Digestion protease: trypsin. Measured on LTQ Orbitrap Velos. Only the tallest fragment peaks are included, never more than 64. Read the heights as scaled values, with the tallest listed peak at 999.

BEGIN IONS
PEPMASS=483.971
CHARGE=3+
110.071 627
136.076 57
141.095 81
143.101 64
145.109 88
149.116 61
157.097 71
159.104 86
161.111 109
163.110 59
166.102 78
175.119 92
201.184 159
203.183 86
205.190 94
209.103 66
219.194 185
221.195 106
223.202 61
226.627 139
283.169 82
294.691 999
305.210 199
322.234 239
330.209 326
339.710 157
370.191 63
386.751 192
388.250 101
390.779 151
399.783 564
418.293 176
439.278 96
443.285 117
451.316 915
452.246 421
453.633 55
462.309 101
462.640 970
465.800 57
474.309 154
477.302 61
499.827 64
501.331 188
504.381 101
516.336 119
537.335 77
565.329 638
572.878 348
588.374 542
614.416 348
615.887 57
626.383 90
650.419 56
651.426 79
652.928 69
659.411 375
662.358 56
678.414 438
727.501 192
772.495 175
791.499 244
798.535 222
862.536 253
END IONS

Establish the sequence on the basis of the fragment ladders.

Precursor (3+) at m/z 483.971: neutral mass 1448.891 Da.

y series read C-terminus first; origin at water plus a proton (19.018):
y1 451.316: +432.298 = K(+304.21)
y2 588.374: +137.058 = H
y3 659.411: +71.037 = A
y4 772.495: +113.084 = L/I
Last y ion to MH+: 677.40 = a stretch of undetermined residues

Series: b; read from: N-terminus; start: a proton (1.007):
b1 452.246: +451.239 = M(+15.99) with the terminal +304.21
b2 565.329: +113.083 = L/I
b3 678.414: +113.085 = L/I
b4 791.499: +113.085 = L/I
b5 862.536: +71.037 = A
Subtracting water and the last b ion from MH+: 569.35 = maybe H + K(+304.21); order not shown

So the match is [+304.2054]-M[+15.9949]LLLAHK[+304.2054], and its mass works out to 1448.900 Da. Caveat: nothing in these steps tells L from I.

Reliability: secure
Peak assignments: 110.071 = imm. H; 209.103 = int(AH); 294.691 = y2^2+; 305.210 = tag ion; 330.209 = y3^2+; 386.751 = y4^2+; 451.316 = y1; 452.246 = b1; 462.640 = precursor-CH4SO^3+; 501.331 = b2-CH4SO; 537.335 = a2; 565.329 = b2; 588.374 = y2; 614.416 = b3-CH4SO; 650.419 = a3; 659.411 = y3; 678.414 = b3; 727.501 = b4-CH4SO; 772.495 = y4; 791.499 = b4; 798.535 = b5-CH4SO; 862.536 = b5